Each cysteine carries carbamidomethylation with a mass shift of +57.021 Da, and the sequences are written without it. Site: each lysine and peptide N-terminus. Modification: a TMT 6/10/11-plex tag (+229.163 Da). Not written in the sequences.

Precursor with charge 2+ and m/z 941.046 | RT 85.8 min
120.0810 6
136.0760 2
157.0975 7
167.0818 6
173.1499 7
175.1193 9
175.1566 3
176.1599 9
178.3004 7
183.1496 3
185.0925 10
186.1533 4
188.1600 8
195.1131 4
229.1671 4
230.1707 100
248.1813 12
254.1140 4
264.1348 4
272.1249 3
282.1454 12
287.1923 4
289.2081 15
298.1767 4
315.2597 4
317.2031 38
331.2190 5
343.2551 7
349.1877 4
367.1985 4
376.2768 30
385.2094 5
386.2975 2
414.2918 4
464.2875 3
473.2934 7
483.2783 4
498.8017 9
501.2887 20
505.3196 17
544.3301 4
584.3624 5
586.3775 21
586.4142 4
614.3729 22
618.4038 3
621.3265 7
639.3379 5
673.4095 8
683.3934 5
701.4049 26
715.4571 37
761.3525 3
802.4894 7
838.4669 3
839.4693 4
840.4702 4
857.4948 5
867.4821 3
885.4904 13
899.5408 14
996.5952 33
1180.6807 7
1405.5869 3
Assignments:
m/z 376.2768: y1
m/z 505.3196: y2
m/z 618.4038: y3
m/z 715.4571: y4
m/z 802.4894: y5
m/z 899.5408: y6
m/z 996.5952: y7
m/z 498.8017: y7^2
m/z 1180.6807: y9
m/z 317.2031: b1
m/z 501.2887: b3
m/z 614.3729: b4
m/z 701.4049: b5
m/z 885.4904: b7
m/z 483.2783: b3-H2O
m/z 683.3934: b5-H2O
m/z 867.4821: b7-H2O
m/z 289.2081: a1
m/z 473.2934: a3
m/z 586.3775: a4
m/z 673.4095: a5
m/z 857.4948: a7
m/z 157.0975: internal PS-CO
m/z 167.0818: internal PS-H2O
m/z 185.0925: internal PS
m/z 195.1131: internal PP
m/z 254.1140: internal SPS-H2O
m/z 264.1348: internal PSP-H2O
m/z 272.1249: internal SPS
m/z 282.1454: internal PSP
m/z 298.1767: internal PSL
m/z 385.2094: internal PSLS
m/z 621.3265: internal PPSPIE
m/z 230.1707: tag ion
First choice: SPSLSPSPPSPIEK (99%)
Mods: only the fixed ones
Calculated monoisotopic mass: 1880.0661 Da
Bonds covered: 11 of 13
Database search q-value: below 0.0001
From protein: Microtubule-associated protein 1B (Map1b, P14873)
Location: 1251-1264
Order taken from the database: P2-S3, P6-S7

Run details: The sample was taken from Mus musculus. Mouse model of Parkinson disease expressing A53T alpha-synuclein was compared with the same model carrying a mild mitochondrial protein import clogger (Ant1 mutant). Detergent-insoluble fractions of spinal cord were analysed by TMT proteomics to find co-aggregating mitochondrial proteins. Recorded for this sample: material: spinal cord, Triton X-100 insoluble fraction; extract: 0.5% Triton X-100 insoluble fraction. The digesting enzyme was trypsin. Source instrument: Orbitrap Fusion Lumos.